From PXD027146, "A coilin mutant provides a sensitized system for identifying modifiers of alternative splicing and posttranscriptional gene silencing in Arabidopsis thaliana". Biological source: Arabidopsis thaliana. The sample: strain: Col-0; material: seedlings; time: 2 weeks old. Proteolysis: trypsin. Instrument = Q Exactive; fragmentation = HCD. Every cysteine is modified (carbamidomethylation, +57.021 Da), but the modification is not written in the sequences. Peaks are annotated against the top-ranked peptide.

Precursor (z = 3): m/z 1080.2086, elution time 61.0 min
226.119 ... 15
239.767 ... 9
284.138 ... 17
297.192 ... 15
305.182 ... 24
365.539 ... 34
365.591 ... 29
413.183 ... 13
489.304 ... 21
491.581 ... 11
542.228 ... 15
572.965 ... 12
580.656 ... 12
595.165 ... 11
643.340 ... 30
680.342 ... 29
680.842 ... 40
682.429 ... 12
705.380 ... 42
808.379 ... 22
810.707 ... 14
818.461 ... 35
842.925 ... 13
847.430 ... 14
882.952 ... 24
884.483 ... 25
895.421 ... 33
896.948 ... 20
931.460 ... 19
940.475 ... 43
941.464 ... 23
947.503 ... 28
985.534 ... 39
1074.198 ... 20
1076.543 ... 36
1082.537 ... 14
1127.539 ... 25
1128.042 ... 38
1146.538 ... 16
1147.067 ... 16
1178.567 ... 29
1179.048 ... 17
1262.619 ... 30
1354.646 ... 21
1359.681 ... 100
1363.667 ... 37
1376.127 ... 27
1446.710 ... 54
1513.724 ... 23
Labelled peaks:
y(3)+ 305.182
y(5)+ 489.304
y(7)+ 705.380
y(8)+ 818.461
y(9)+ 947.503
y(10)+ 1076.543
y(11)+ 1262.619
y(12)+ 1359.681
y(12)++ 680.342
y(13)+ 1446.710
y(21)++ 1127.539
b(6)+ 643.340
b(8)+ 884.483
b(9)+ 985.534
b(16)++ 847.430
b(17)++ 896.948
b(18)++ 940.475
y(25)-NH3++ 1354.646
b(18)-H2O++ 931.460
precursor-H2O+++ 1074.198
internal PW 284.138
internal PAK 297.192
internal PWE 413.183
internal PWEE 542.228
y(12)++ 13C 680.842
y(21)++ 13C 1128.042
Best candidate: LSANKELQTPAKEN[Ammonia-loss]GEVSPWEELSEALSAK
Assignment confidence: 35%